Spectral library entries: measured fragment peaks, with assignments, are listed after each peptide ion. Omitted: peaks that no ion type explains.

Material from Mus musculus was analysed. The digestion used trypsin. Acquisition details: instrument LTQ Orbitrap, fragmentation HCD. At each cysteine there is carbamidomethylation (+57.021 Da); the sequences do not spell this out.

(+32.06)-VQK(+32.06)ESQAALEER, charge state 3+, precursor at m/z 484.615
• m/z:660.8566 | height:100.0 | ann:y11++
• m/z:652.3466 | height:96.3 | ann:y11-NH3++
• m/z:651.8519 | height:60.7 | ann:y11-H2O++
• m/z:304.1616 | height:47.3 | ann:y2
• m/z:1032.4962 | height:34.5 | ann:y9
• m/z:175.1189 | height:32.2 | ann:y1
• m/z:903.4540 | height:25.1 | ann:y8
• m/z:617.3257 | height:24.3 | ann:y5
• m/z:688.3630 | height:22.1 | ann:y6
• m/z:596.8273 | height:18.4 | ann:y10++
• m/z:418.2599 | height:17.1 | ann:b7++
• m/z:546.2880 | height:16.6 | ann:y4
• m/z:433.2041 | height:10.9 | ann:y3
• m/z:382.7414 | height:7.6 | ann:b6++
• m/z:287.1345 | height:6.5 | ann:y2-NH3
• m/z:816.4205 | height:6.3 | ann:y7
• m/z:764.4750 | height:5.9 | ann:b6
• m/z:158.0925 | height:5.8 | ann:y1-NH3
• m/z:1014.4858 | height:5.4 | ann:y9-H2O
• m/z:373.7358 | height:5.4 | ann:b6-H2O++
• m/z:799.3965 | height:5.3 | ann:y7-NH3
• m/z:505.2924 | height:5.2 | ann:internal QK(+32.06)ES
Certainty: fairly high

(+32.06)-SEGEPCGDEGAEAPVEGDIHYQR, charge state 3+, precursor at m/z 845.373
• m/z:1213.5968 | height:100.0 | ann:y10
• m/z:716.3834 | height:66.9 | ann:y5
• m/z:831.4087 | height:63.4 | ann:y6
• m/z:1017.4727 | height:50.6 | ann:y8
• m/z:435.2019 | height:47.4 | ann:b4
• m/z:430.1398 | height:34.2 | ann:internal PCGD
• m/z:888.4338 | height:31.8 | ann:y7
• m/z:864.3365 | height:27.2 | ann:b8
• m/z:175.1195 | height:27.1 | ann:y1
• m/z:1116.5427 | height:26.2 | ann:y9
• m/z:169.1332 | height:24.7 | ann:internal PV-CO
• m/z:466.2417 | height:24.4 | ann:y3
• m/z:603.2960 | height:21.3 | ann:y4
• m/z:1284.6339 | height:20.4 | ann:y11
• m/z:532.2593 | height:18.0 | ann:b5
• m/z:616.1993 | height:17.4 | ann:internal PCGDEG
• m/z:692.2892 | height:17.1 | ann:b6
• m/z:1050.4042 | height:16.4 | ann:b10
• m/z:993.3865 | height:14.5 | ann:b9
• m/z:197.1276 | height:14.2 | ann:internal PV
• m/z:303.1766 | height:12.9 | ann:y2
• m/z:1121.4481 | height:12.5 | ann:b11
• m/z:559.1830 | height:12.4 | ann:internal PCGDE
• m/z:201.0852 | height:12.3 | ann:internal AE
• m/z:110.0705 | height:12.0 | ann:immonium H
• m/z:1196.5773 | height:11.5 | ann:y10-NH3
• m/z:734.3610 | height:11.4 | ann:y13-NH3++
• m/z:607.3096 | height:11.2 | ann:y10++
• m/z:302.0977 | height:11.0 | ann:internal GDE
• m/z:498.2221 | height:10.0 | ann:internal PVEGD
• m/z:814.3922 | height:9.7 | ann:y6-NH3
• m/z:306.1582 | height:9.6 | ann:b3
Certainty: fairly high

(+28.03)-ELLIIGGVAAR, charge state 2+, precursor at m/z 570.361
• m/z:130.0864 | height:100.0 | ann:a1
• m/z:982.6392 | height:86.6 | ann:y10
• m/z:643.3903 | height:36.4 | ann:y7
• m/z:869.5588 | height:34.7 | ann:y9
• m/z:384.2503 | height:33.5 | ann:b3
• m/z:175.1191 | height:29.6 | ann:y1
• m/z:756.4739 | height:24.9 | ann:y8
• m/z:530.3038 | height:21.5 | ann:y6
• m/z:271.1653 | height:19.3 | ann:b2
• m/z:243.1691 | height:7.1 | ann:a2
• m/z:497.3311 | height:6.6 | ann:b4
• m/z:158.0916 | height:5.5 | ann:y1-NH3
• m/z:171.1120 | height:3.7 | ann:internal IG
Certainty: fairly high

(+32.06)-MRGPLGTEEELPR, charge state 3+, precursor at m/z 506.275
• m/z:643.3414 | height:100.0 | ann:y5
• m/z:136.1095 | height:80.9 | ann:a1
• m/z:514.2991 | height:75.3 | ann:y4
• m/z:272.1721 | height:74.4 | ann:y2
• m/z:644.3853 | height:66.9 | ann:b6
• m/z:385.2562 | height:62.0 | ann:y3
• m/z:255.1454 | height:57.1 | ann:y2-NH3
• m/z:772.3849 | height:53.9 | ann:y6
• m/z:175.1193 | height:47.3 | ann:y1
• m/z:559.3687 | height:31.6 | ann:a5
• m/z:754.3732 | height:30.5 | ann:y6-H2O
• m/z:364.2155 | height:29.3 | ann:b7-H2O++
• m/z:727.4216 | height:28.0 | ann:b7-H2O
• m/z:677.3591 | height:27.4 | ann:y12++
• m/z:587.3649 | height:25.8 | ann:b5
• m/z:874.4761 | height:23.9 | ann:b8
• m/z:930.4573 | height:23.0 | ann:y8
• m/z:717.4407 | height:20.2 | ann:a7
• m/z:625.3323 | height:20.0 | ann:y5-H2O
• m/z:745.4344 | height:18.3 | ann:b7
• m/z:294.1844 | height:18.2 | ann:b5++
• m/z:189.1169 | height:17.2 | ann:b3++
• m/z:377.2275 | height:15.1 | ann:b3
• m/z:322.6973 | height:13.3 | ann:b6++
• m/z:237.6434 | height:13.1 | ann:b4++
• m/z:846.4841 | height:12.2 | ann:a8
• m/z:616.3939 | height:11.7 | ann:a6
• m/z:496.2881 | height:11.0 | ann:y4-H2O
• m/z:873.4321 | height:10.8 | ann:y7
Certainty: fairly high